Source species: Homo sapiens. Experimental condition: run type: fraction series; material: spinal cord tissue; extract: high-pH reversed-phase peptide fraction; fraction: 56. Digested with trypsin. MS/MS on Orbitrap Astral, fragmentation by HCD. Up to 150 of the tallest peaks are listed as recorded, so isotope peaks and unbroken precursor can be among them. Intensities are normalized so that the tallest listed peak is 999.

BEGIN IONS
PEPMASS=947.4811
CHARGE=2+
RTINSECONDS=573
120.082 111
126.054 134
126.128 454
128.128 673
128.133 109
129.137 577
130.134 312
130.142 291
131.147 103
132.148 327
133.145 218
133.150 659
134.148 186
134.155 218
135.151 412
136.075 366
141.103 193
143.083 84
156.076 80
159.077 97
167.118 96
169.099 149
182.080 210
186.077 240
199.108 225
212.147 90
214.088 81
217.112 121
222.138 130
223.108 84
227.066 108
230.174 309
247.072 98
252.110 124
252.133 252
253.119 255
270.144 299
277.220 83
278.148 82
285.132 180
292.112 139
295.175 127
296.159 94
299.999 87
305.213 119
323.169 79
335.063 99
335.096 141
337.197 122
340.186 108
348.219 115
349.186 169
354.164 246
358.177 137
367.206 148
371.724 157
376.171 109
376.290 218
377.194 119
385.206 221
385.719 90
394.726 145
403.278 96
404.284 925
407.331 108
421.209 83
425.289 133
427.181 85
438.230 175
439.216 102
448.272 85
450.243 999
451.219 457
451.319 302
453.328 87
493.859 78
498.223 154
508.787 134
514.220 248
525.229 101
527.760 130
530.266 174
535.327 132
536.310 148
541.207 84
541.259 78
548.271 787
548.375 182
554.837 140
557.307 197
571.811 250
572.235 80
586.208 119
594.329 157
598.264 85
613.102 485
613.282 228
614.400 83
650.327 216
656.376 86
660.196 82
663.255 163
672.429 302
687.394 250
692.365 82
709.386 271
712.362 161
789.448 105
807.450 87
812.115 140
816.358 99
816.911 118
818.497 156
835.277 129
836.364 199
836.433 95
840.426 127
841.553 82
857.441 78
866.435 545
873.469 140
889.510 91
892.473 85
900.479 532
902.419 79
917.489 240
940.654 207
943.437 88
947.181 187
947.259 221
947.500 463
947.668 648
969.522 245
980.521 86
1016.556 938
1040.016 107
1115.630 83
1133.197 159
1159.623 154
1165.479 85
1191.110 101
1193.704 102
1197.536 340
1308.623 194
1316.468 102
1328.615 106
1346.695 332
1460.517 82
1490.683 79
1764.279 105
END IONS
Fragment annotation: 1016.556 b7, 404.284 b1, 548.271 y5, 128.128 reporter ion, 133.150 reporter ion, 129.137 reporter ion, 451.219 y4, 126.128 reporter ion, 135.151 reporter ion, 136.075 Y immonium, 1346.695 b10, 132.148 reporter ion, 130.134 reporter ion, 270.144 internal PTA, 130.142 reporter ion, 253.119 y2, 252.133 internal PTA-H2O, 687.394 b4, 354.164 y3, 917.489 b6, 613.282 internal PADTEV, 134.155 reporter ion, 376.290 a1, 133.145 reporter ion, 182.080 y1, 134.148 reporter ion, 530.266 y5-H2O, 305.213 intact tag, 128.133 reporter ion, 131.147 reporter ion, 296.159 internal PPT, 1115.630 b8, 278.148 internal PPT-H2O, 1490.683 y14
Possible sequences:
1. [+304.2071]-VPADTEVVC[+57.0215]APPTAY (confidence 99%)
PTMs: a TMTpro tag on the N-terminus and carbamidomethylation on C9
Share of listed intensity explained: 38%
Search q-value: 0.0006
Organism: Homo sapiens
Residues the ladder does not order: P2-D4, T5-E6, C9-A10